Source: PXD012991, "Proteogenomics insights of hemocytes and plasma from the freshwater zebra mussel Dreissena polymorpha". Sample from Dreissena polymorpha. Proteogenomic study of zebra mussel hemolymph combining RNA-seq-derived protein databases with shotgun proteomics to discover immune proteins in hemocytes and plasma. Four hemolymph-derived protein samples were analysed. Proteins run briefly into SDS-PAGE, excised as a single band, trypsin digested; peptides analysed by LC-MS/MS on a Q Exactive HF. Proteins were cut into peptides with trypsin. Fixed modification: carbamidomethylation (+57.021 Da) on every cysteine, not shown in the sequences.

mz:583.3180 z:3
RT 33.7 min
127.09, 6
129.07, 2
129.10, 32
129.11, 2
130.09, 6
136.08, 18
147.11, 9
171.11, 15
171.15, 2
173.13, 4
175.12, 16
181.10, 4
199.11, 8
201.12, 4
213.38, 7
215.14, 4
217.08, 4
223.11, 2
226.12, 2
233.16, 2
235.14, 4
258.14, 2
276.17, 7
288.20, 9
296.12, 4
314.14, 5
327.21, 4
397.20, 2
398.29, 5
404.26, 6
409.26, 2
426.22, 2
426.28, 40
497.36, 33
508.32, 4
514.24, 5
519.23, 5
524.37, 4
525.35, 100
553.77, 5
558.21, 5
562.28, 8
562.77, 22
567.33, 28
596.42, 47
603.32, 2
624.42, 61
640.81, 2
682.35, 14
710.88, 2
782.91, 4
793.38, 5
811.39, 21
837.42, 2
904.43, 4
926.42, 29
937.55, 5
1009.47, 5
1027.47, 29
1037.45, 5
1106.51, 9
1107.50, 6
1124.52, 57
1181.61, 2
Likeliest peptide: RAVVVVPTDEDYKTR
Posterior probability: 0.99
PTMs: none; Chemical formula: C76H126N22O25; Calculated mass: 1746.9264 Da; Bond coverage: 12 of 14; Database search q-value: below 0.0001; From protein: B30.2/SPRY domain-containing protein (DPMN_094977, A0A9D4R3C2); Position in protein: 610-624; Organism: Dreissena polymorpha; Precursor neutral mass: 1746.932 Da; Residues whose order the peaks leave open: R1-V3
Fragment annotation:
525.35  b5
624.42  b6
1124.52  y9
596.42  a6
426.28  b4
497.36  a5
926.42  y7
1027.47  y8
567.33  y4
562.77  y9++
811.39  y6
136.08  immonium Y
175.12  y1
171.11  int(AV)
682.35  y5
1106.51  y9-H2O
199.11  int(PT)
276.17  y2
1107.50  y9-NH3
404.26  y3
398.29  a4
793.38  y6-H2O
937.55  b9
314.14  int(PTD)
514.24  y8++
558.21  int(PTDED)
508.32  b5-NH3
296.12  int(PTD-H2O)
327.21  b3
181.10  int(PT-H2O)
217.08  int(TD)
409.26  b4-NH3
397.20  y6-H2O++
1181.61  b11
129.11  a1